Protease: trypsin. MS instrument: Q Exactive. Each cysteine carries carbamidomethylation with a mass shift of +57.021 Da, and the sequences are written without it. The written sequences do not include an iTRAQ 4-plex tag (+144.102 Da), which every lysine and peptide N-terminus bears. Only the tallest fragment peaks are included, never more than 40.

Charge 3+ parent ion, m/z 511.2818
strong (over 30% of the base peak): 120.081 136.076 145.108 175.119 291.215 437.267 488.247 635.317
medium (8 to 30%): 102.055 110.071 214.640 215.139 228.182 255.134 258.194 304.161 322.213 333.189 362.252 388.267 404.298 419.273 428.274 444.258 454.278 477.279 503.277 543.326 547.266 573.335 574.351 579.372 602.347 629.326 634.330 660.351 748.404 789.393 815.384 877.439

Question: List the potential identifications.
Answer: LDDFLELNHK
Estimated confidence: high, 99%

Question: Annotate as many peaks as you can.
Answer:
ion	m/z
Imm-E	102.06
Imm-H	110.07
Imm-F	120.08
whole tag	145.11
y2(2+)	214.64
b1	258.19
y1	291.22
y2	428.27
b3	488.25
b4	635.32
b5	748.40
b6	877.44

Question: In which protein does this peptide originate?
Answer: Ubiquitin-like domain-containing CTD phosphatase 1 (Ublcp1, Q8BGR9), residues 297 to 306.

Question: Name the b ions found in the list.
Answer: b1, b3, b4, b5 and b6.

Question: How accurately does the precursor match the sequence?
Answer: Referenced to the computed m/z of 511.2835, the error is -3.3 ppm.

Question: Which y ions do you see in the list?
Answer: y1 and y2.